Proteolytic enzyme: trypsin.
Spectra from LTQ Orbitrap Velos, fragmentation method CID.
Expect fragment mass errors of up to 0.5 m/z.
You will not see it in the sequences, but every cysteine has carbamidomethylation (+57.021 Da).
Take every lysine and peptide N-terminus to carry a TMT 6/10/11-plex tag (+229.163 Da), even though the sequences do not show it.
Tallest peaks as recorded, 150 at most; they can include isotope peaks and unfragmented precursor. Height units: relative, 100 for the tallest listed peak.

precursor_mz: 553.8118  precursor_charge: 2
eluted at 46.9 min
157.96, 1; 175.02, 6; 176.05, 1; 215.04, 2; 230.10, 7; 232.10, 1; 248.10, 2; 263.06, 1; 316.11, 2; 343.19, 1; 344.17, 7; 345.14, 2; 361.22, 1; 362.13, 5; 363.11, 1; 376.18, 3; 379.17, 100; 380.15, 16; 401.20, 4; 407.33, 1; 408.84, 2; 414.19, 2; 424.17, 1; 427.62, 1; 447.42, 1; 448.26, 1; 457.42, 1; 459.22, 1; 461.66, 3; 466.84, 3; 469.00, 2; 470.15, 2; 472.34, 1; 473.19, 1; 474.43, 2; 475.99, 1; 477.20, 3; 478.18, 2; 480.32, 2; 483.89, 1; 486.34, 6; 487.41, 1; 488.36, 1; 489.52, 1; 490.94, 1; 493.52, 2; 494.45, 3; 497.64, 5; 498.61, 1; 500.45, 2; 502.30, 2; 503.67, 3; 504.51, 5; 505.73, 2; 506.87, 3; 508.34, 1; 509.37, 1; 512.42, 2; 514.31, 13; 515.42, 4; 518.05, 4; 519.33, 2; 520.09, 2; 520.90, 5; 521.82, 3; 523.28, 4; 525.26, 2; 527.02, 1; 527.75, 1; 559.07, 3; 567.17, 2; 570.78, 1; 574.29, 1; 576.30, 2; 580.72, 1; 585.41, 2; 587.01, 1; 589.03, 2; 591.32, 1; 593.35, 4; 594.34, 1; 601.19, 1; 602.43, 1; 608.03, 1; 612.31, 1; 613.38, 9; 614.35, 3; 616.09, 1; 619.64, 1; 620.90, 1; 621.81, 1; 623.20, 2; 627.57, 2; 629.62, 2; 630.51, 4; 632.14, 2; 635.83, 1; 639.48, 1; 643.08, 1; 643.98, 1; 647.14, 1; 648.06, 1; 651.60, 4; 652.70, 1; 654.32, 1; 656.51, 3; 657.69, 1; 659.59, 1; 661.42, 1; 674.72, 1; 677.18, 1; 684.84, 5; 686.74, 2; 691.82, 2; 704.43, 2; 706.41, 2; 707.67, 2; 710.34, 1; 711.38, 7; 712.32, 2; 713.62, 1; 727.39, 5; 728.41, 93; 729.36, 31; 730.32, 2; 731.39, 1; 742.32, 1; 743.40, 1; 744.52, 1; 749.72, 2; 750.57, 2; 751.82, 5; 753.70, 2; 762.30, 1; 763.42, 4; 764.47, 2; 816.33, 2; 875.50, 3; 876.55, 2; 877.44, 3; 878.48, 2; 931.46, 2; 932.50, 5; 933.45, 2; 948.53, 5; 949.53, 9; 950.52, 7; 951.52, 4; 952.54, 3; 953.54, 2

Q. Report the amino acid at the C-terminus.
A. Arginine, R.

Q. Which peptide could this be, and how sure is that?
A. NGIVDFGR (confidence 0.99)

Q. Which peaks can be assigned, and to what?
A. 175.02 [y(1)+ +R], 379.17 [y(3)+ +FG], 593.35 [y(5)+ +VD], 763.42 [y(7)+ +GI], 344.17 [b(1)+ +N], 401.20 [b(2)+ +G], 514.31 [b(3)+ +I], 613.38 [b(4)+ +V], 728.41 [b(5)+ +D], 875.50 [b(6)+ +F], 932.50 [b(7)+ +G], 362.13 [y(3)-NH3+], 477.20 [y(4)-NH3+], 711.38 [b(5)-NH3+], 486.34 [a(3)+], 363.11 [y(3)-NH3+ iso1], 380.15 [y(3)+ iso1], 515.42 [b(3)+ iso1], 594.34 [y(5)+ iso1], 614.35 [b(4)+ iso1], 712.32 [b(5)-NH3+ iso1], 729.36 [b(5)+ iso1], 764.47 [y(7)+ iso1], 876.55 [b(6)+ iso1], 933.45 [b(7)+ iso1]